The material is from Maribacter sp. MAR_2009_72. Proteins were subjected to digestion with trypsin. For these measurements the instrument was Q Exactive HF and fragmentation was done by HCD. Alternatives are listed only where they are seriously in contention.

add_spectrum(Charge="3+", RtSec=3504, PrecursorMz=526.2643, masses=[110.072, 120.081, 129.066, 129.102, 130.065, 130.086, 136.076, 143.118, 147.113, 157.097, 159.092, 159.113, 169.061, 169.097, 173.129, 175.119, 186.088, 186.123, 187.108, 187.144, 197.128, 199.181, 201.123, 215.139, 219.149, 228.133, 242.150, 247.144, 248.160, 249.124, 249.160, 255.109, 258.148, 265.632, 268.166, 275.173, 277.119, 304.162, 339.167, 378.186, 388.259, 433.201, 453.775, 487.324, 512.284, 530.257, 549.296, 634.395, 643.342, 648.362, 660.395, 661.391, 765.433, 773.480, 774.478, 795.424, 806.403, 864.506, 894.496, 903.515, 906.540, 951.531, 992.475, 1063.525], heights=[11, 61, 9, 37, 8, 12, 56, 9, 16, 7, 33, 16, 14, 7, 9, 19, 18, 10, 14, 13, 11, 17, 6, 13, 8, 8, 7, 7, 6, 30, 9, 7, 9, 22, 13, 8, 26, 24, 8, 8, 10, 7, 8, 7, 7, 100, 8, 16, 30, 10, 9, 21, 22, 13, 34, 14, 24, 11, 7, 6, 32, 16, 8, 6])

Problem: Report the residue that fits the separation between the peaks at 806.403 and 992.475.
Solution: They sit 186.072 apart, and that matches tryptophan (W) (residue mass 186.079).

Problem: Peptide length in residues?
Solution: The peptide has 14 residues.

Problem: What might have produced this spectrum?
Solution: GQSLGAAWYLPEER
Chance of being right: 99%

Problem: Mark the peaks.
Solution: 136.076: imm(Y), 159.092: imm(W), 169.061: b2-NH3+, 175.119: y1+, 186.088: b2+, 242.150: int. LGA, 255.109: b3-H2O+, 265.632: y4++, 304.162: y2+, 433.201: y3+, 530.257: y4+, 643.342: y5+, 806.403: y6+, 992.475: y7+, 1063.525: y8+

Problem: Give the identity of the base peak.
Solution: You are looking at y4+ at m/z 530.257, which corresponds to the last 4 residues (PEER), charge 1+.

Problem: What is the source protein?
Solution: ATP-dependent zinc metalloprotease FtsH (ftsH, A0A1H4J9T0, Maribacter dokdonensis), residues 485 to 498; the same sequence is also encoded elsewhere (other genes: 1).